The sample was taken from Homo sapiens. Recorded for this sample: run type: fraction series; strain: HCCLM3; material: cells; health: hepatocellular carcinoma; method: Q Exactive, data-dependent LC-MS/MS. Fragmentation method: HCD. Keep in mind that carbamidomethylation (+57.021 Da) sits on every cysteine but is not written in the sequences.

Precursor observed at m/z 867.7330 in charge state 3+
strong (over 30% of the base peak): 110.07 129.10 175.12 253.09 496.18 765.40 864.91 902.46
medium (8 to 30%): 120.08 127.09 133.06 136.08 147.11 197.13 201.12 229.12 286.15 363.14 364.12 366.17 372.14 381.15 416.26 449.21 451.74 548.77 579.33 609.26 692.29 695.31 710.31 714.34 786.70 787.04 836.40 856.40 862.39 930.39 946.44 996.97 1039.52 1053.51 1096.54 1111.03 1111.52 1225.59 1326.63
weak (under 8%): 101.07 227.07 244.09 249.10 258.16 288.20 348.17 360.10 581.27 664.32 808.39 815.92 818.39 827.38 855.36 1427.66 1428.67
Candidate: DQHDLTYGPFTTEGHHWYQLR
Confidence in the match: high
Other possibilities: none found
Modified residues: none
Chemical formula: C118H161N33O35
Calculated mass: 2600.1833 Da
Error: -2.3 ppm
Share of listed intensity explained: 80%
Backbone bonds with an ion: 18 of 20
Protein match: Sterol 26-hydroxylase, mitochondrial (CYP27A1, Q02318)
Ions assigned: [(101.07, "imm(Q)"), (110.07, "imm(H)"), (120.08, "imm(F)"), (136.08, "imm(Y)"), (175.12, "y_1"), (201.12, "int DL-CO"), (227.07, "b_2-NH3"), (229.12, "int DL"), (244.09, "b_2"), (253.09, "int HD"), (288.20, "y_2"), (363.14, "b_3-H2O"), (364.12, "b_3-NH3"), (366.17, "int HDL"), (381.15, "b_3"), (416.26, "y_3"), (451.74, "y_6++"), (496.18, "b_4"), (548.77, "y_8++"), (579.33, "y_4"), (581.27, "a_5"), (609.26, "b_5"), (692.29, "b_6-H2O"), (710.31, "b_6"), (714.34, "y_11++"), (765.40, "y_5"), (786.70, "y_19+++"), (787.04, "y_19+++ iso1"), (836.40, "y_13++"), (855.36, "b_7-H2O"), (856.40, "y_14-NH3++"), (864.91, "y_14++"), (902.46, "y_6"), (930.39, "b_8"), (946.44, "y_15++"), (996.97, "y_16++"), (1039.52, "y_7"), (1053.51, "y_17++"), (1096.54, "y_8"), (1111.03, "y_18++"), (1111.52, "y_18++ iso1"), (1225.59, "y_9"), (1326.63, "y_10")]